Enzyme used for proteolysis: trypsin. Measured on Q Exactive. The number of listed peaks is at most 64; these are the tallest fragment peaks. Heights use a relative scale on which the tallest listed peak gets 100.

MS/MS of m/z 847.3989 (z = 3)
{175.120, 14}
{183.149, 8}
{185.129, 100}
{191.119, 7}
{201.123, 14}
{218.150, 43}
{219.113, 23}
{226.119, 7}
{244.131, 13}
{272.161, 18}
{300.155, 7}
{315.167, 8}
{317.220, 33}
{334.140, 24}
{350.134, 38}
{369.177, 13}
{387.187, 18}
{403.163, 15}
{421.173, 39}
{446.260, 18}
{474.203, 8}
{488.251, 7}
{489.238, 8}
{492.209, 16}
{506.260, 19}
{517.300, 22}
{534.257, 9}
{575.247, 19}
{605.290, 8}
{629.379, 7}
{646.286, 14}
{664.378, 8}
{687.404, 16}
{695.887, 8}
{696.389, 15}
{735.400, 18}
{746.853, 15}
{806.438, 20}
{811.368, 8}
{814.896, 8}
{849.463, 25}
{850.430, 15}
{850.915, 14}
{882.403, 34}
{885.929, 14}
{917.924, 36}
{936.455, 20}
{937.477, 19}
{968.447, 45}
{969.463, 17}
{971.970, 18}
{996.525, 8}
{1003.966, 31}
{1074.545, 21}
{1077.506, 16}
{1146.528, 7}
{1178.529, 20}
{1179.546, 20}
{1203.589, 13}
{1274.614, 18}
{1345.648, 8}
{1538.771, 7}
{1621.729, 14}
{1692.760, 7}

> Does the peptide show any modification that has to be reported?
Modified: yes (oxidation on M12).

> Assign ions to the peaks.
| m/z | ion |
|---|---|
| 218.150 | y2 |
| 317.220 | y3 |
| 446.260 | y4 |
| 517.300 | y5 |
| 664.378 | y6 |
| 735.400 | y7 |
| 806.438 | y8 |
| 937.477 | y9 |
| 1074.545 | y10 |
| 1203.589 | y11 |
| 1274.614 | y12 |
| 1345.648 | y13 |
| 746.853 | y14^2 |
| 1621.729 | y15 |
| 811.368 | y15^2 |
| 1692.760 | y16 |
| 882.403 | y17^2 |
| 917.924 | y18^2 |
| 968.447 | y19^2 |
| 1003.966 | y20^2 |
| 1077.506 | y21^2 |
| 1178.529 | y23^2 |
| 185.129 | b2 |
| 272.161 | b3 |
| 387.187 | b4 |
| 534.257 | b5 |
| 605.290 | b6 |
| 201.123 | y2-17 |
| 885.929 | y18-64^2 |
| 936.455 | y19-64^2 |
| 971.970 | y20-64^2 |
| 1146.528 | y23-64^2 |
| 369.177 | b4-18 |
| 506.260 | a5 |
| 191.119 | FA-28 internal |
| 219.113 | FA internal |
| 226.119 | ATA-18 internal |
| 244.131 | ATA internal |
| 300.155 | AEV internal |
| 315.167 | ATAA internal |
| 334.140 | DFA internal |
| 350.134 | SDF internal |
| 421.173 | SDFA internal |

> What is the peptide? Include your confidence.
ALSDFATAAAEM[Oxidation]AAEHMAAFAEVAK
Match probability: 99%